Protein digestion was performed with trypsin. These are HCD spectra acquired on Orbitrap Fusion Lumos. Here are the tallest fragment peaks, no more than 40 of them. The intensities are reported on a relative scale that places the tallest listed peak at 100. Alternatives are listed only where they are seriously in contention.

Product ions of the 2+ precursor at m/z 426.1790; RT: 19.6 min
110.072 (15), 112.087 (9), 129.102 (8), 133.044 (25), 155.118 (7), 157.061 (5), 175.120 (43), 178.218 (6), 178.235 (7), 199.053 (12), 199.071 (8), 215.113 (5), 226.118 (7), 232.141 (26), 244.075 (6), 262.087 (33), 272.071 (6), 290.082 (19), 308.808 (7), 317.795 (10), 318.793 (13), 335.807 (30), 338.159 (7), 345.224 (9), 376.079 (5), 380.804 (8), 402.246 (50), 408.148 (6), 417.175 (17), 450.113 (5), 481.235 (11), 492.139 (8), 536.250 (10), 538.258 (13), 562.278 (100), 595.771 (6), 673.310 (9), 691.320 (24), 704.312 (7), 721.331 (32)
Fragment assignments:
* 112.087 = immonium R-NH3
* 133.044 = a1
* 175.120 = y1
* 215.113 = y2-NH3
* 232.141 = y2
* 262.087 = a2
* 272.071 = b2-H2O
* 290.082 = b2
* 345.224 = y3
* 402.246 = y4
* 417.175 = precursor-H2O^2
* 450.113 = b3
* 562.278 = y5
* 673.310 = y6-H2O
* 691.320 = y6
Sequence: C[+57.0215]EC[+57.0215]GIGR
Match confidence: very high, 99%
Alternative assignments: none close
Modifications: carbamidomethylation on C1 and carbamidomethylation on C3
Elemental formula: C31H54N12O12S2
Monoisotopic mass: 850.3426 Da
Mass error: +1.0 ppm
Matched intensity: 60%
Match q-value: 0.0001